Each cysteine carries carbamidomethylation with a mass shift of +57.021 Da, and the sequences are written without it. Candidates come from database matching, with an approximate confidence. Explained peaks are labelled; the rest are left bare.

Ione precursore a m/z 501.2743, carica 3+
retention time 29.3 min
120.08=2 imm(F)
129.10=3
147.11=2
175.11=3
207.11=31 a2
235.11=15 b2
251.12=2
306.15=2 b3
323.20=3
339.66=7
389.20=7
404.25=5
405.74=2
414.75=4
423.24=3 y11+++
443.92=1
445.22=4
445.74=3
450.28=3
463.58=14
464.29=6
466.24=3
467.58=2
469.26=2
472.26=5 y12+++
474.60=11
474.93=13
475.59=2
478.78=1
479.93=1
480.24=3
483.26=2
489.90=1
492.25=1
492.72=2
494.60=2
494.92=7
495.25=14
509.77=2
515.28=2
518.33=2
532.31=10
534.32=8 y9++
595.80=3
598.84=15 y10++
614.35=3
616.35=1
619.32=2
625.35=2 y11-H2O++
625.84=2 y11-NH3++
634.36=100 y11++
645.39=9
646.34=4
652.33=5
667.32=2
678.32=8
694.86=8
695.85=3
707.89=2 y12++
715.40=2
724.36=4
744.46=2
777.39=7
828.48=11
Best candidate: SFAENSSLIKHLR
Certainty: 0.90
Modified residues: none; Molecular formula: C66H108N20O20; Calculated mass: 1500.8049 Da; Mass error: -2.5 ppm; Intensity explained: 46%; Precursor neutral mass: 1500.801 Da

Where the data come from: Recorded for this sample: run type: standard. For these spectra the fragmentation method was HCD. The sample consists of synthetic peptides.